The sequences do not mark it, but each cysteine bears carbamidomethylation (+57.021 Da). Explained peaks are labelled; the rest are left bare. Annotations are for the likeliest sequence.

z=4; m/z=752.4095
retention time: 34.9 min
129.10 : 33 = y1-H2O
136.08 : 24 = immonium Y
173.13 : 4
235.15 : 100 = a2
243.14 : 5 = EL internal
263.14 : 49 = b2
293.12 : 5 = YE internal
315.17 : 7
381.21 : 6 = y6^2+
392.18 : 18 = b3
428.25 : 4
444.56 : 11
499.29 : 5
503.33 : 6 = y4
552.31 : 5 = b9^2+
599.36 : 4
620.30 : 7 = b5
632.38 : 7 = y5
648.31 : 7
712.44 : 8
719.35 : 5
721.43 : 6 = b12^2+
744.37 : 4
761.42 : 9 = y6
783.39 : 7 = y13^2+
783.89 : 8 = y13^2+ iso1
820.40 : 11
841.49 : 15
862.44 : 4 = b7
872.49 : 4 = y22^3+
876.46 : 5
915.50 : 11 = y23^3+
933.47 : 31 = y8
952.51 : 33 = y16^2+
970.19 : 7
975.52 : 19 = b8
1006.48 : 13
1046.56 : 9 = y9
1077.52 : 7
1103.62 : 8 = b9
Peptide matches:
1) VYELDKNLKPIKPM(ox)QFLGDEETVRK: high
Modifications: oxidation on M14; Chemical formula: C135H220N34O41S; Theoretical neutral mass: 3005.5896 Da; Precursor error: +6.4 ppm; Intensity explained: 78%; Protein's organism: Homo sapiens; Measured neutral mass: 3005.609 Da; Stretches of unproven order: V1-Y2, L4-D5, K6-N7, P10-K12, P13-F16, G18-D19, T22-K25

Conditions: Organism(s): Homo sapiens. Experimental condition: clinical group: histologically normal; time: adult; material: B cells; extract: basic reversed-phase peptide fractionation; method: basic reversed-phase fractionation, LTQ Orbitrap Velos; fraction: 11. Fragmentation | HCD.